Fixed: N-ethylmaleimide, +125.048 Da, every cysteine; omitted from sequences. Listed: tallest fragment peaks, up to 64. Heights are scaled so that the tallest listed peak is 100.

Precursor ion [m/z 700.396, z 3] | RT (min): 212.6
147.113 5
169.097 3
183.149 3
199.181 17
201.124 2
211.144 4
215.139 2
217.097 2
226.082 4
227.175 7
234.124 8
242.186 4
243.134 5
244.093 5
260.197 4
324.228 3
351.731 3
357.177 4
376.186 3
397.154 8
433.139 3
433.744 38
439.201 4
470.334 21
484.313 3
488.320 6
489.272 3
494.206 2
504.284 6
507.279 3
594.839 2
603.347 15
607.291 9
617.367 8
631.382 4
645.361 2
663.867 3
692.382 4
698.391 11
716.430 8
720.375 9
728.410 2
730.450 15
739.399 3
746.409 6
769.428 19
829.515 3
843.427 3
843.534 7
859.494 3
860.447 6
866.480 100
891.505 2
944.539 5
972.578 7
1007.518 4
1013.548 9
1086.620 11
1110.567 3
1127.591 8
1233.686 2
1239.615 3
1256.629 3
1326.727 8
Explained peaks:
147.113: y1 +K
260.197: y2 +L
470.334: y4 +PL
698.391: y5 +C
769.428: y6 +A
866.480: y7 +P
433.744: y7^2
1013.548: y8 +F
507.279: y8^2
1127.591: y9 +N
1256.629: y10 +E
227.175: b2 +II
484.313: b4 +KE
631.382: b5 +F
730.450: b6 +V
843.534: b7 +L
972.578: b8 +E
1086.620: b9 +N
1233.686: b10 +F
242.186: y2-H2O
1110.567: y9-NH3
1239.615: y10-NH3
692.382: b12-H2O^2
199.181: a2
169.097: internal-PA
183.149: internal-PL-CO
211.144: internal-PL
215.139: internal-LE-CO
226.082: internal-EN-H2O
243.134: internal-LE
244.093: internal-EN
324.228: internal-PLL
357.177: internal-LEN
376.186: internal-EFV
397.154: internal-PAC
439.201: internal-CPL
489.272: internal-EFVL
494.206: internal-PACP
504.284: internal-KEFV
607.291: internal-PACPL
720.375: internal-PACPLL
Rank 1: IIKEFVLENFPACPLLK 90%
Explained intensity: 78%
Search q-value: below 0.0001
Residues the ladder does not order: K3-E4, P14-L15

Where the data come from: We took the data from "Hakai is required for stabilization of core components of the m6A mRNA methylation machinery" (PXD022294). The biological material was derived from Drosophila melanogaster. Recorded for this sample: strain: S2R+; material: cells; genotype: control knockdown (lacZ dsRNA). The proteins underwent trypsin digestion. Instrument = Q Exactive Plus; fragmentation = HCD.